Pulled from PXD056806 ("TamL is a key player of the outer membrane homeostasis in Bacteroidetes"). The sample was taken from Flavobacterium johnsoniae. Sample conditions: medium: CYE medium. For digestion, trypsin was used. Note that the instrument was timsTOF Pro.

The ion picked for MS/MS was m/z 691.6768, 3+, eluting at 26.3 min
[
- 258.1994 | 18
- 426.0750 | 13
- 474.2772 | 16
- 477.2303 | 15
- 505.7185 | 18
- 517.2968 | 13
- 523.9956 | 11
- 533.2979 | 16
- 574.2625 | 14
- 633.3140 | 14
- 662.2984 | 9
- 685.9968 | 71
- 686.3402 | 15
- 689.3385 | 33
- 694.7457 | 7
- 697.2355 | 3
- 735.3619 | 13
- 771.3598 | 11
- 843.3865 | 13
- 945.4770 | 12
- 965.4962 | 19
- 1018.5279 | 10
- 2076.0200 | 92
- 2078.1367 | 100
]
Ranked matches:
* NAMKESHPDKFVGDEAGLK: fairly confident, 90%
Mods: none
Molecular formula: C89H141N25O30S
Monoisotopic mass: 2071.9997 Da
Taxon: Flavobacterium johnsoniae
Precursor neutral mass: 2072.009 Da
Residues the ladder does not order: N1-E5, S6-D9, K10-V12, G13-D14, A16-K19
Fragment ions:
y5	517.2968
y7	689.3385
b5	574.2625
b9^2	505.7185
b15^2	843.3865
precursor-NH3^3	685.9968